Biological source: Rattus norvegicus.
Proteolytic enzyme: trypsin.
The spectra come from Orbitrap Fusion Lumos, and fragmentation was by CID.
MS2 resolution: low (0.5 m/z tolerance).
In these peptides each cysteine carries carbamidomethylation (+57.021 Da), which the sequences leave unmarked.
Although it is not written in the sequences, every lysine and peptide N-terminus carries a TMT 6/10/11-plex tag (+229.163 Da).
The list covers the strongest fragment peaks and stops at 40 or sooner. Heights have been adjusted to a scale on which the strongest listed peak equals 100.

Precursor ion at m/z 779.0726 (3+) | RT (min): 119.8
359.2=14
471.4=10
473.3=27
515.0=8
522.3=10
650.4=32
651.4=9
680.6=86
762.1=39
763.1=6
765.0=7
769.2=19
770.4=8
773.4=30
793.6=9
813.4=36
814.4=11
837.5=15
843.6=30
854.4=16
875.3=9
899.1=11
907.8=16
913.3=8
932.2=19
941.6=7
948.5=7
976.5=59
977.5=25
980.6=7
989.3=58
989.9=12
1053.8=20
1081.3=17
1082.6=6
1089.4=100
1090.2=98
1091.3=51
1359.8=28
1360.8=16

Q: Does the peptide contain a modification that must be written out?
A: No modification to report.

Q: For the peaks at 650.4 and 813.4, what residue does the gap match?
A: The separation is 163.0, consistent with tyrosine (Y) at residue mass 163.1.

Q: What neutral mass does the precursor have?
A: From (m/z − 1.00728) × 3 we get 2334.196 Da.

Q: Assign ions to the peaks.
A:
473.3	y2
941.6	y6
471.4	y6^2
515.0	y7^2
1359.8	y10
680.6	y10^2
762.1	y11^2
843.6	y12^2
907.8	y13^2
989.3	y14^2
359.2	b1
522.3	b2
650.4	b3
813.4	b4
976.5	b5
932.2	b13^2
837.5	y5-NH3
948.5	a5
773.4	p-H2O^3
651.4	b3 isotope
814.4	b4 isotope
977.5	b5 isotope
1360.8	y10 isotope

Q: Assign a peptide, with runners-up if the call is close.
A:
1. EYQYYPSFSSPQRPK	secure, 99%